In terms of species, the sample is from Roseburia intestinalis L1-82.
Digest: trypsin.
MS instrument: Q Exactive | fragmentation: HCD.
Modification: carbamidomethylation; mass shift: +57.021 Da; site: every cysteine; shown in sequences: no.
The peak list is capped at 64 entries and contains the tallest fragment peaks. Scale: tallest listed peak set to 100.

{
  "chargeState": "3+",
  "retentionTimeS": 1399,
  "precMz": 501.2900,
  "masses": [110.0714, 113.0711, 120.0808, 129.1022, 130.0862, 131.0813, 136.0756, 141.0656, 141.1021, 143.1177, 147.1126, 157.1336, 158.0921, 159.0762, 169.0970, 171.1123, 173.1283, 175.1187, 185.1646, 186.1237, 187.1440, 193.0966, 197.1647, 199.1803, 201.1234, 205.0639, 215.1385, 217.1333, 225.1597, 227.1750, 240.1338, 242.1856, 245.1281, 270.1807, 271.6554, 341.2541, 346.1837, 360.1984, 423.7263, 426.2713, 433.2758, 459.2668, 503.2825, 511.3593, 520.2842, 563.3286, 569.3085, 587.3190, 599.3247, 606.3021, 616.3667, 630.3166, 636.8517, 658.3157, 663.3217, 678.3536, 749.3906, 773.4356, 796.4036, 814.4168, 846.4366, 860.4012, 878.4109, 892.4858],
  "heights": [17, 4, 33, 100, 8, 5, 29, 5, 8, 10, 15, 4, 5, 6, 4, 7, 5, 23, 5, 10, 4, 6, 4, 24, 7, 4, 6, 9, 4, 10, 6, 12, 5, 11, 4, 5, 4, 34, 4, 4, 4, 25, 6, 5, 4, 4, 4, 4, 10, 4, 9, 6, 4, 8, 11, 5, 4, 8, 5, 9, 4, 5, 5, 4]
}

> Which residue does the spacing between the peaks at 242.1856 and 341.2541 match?
A residue mass of 99.0684, that of valine (V), matches the observed gap of 99.0685.

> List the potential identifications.
LKVGILGGTGM[Oxidation]VGQR
Reliability: 0.99

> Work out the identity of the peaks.
158.0921,y1-NH3
175.1187,y1
225.1597,b2-NH3
242.1856,b2
270.1807,VGI internal
341.2541,b3
360.1984,y3
459.2668,y4
511.3593,b5
599.3247,y6-CH4SO
606.3021,y5
663.3217,y6
814.4168,y9-CH4SO
860.4012,y9-H2O
878.4109,y9
Likely also present: ERDGSLPADGAFIR (3+), giving y5 563.3286, b6 658.3157, y6 678.3536, y7 749.3906